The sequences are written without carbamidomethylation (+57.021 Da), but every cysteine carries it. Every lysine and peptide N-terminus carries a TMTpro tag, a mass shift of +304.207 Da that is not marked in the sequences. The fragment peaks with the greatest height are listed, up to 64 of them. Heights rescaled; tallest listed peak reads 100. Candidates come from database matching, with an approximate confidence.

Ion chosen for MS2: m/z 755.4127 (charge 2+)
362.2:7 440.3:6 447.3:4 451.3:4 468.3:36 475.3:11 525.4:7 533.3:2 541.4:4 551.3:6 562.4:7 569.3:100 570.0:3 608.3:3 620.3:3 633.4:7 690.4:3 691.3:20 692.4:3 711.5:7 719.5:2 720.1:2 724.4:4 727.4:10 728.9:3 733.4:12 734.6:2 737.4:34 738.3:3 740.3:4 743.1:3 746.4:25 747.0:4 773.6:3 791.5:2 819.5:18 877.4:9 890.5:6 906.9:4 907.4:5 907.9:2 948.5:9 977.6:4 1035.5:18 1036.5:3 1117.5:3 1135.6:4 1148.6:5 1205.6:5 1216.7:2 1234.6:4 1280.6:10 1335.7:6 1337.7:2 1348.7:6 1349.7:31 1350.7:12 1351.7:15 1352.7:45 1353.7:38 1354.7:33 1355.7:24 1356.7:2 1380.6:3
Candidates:
1. GLSAGEASGTVTR (prob. 0.99)
Modified residues: only the fixed ones
Calculated monoisotopic mass: 1508.8119 Da
Precursor error: -0.7 ppm
Share of listed intensity explained: 27%
Cleavages seen: 11 of 12
Protein match: Uncharacterized protein Q1 colocalized with Q (KY5_6201c, A0A291QHM5)
Protein positions: 111-123
Species: Streptomyces formicae
Labelled peaks: y(5) at 533.3, y(6) at 620.3, y(7) at 691.3, y(9) at 877.4, y(10) at 948.5, y(11) at 1035.5, y(12) at 1148.6, b(1) at 362.2, b(2) at 475.3, b(3) at 562.4, b(4) at 633.4, b(5) at 690.4, b(6) at 819.5, b(7) at 890.5, b(8) at 977.6, b(10) at 1135.6, b(11) at 1234.6, b(12) at 1335.7, b(10)-H2O at 1117.5, b(11)-H2O at 1216.7, a(2) at 447.3, a(6) at 791.5, prec-H2O²⁺ at 746.4, y(7) iso1 at 692.4, y(11) iso1 at 1036.5

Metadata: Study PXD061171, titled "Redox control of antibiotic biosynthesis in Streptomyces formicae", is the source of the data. The sample was prepared from Streptomyces formicae. Experimental condition: material: whole-cell biomass; medium: SFM agar; time: 5 days growth. Digest: trypsin. Peptides were fragmented with CID and the spectra were recorded on Orbitrap Eclipse. Fragment m/z values are accurate only to about 0.5.